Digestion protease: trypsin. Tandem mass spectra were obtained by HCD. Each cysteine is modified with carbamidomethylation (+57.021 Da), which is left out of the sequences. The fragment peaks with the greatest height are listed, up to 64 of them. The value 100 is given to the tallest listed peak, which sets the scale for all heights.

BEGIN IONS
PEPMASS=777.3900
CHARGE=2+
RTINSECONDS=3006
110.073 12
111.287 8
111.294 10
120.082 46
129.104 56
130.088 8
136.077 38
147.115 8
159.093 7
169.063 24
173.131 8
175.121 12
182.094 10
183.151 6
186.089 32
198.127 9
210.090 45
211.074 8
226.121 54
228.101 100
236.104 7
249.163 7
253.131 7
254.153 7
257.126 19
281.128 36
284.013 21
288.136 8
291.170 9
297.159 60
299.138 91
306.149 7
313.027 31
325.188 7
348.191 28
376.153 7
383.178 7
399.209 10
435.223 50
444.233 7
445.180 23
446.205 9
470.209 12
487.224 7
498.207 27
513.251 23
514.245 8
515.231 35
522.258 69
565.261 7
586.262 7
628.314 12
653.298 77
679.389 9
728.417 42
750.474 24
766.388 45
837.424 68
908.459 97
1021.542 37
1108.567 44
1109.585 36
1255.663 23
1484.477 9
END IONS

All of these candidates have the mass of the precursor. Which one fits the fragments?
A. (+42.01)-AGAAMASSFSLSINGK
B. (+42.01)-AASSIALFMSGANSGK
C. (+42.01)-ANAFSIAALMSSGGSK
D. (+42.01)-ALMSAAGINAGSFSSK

Answer: C

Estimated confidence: 0.99
Fragment assignments: y1 = 147.12 | y3 = 291.17 | y4 = 348.19 | y5 = 435.22 | y6 = 522.26 | y7 = 653.30 | y8 = 766.39 | y9 = 837.42 | y10 = 908.46 | y11 = 1021.54 | y12 = 1108.57 | y13 = 1255.66 | y13^2 = 628.31 | b2 = 228.10 | b3 = 299.14 | b4 = 446.21 | y1-H2O = 129.10 | y1-NH3 = 130.09 | b2-H2O = 210.09 | b2-NH3 = 211.07 | b3-H2O = 281.13 | b5-H2O = 515.23 | internal NA = 186.09 | internal AFS-H2O = 288.14 | internal AFS = 306.15 | imm(F) = 120.08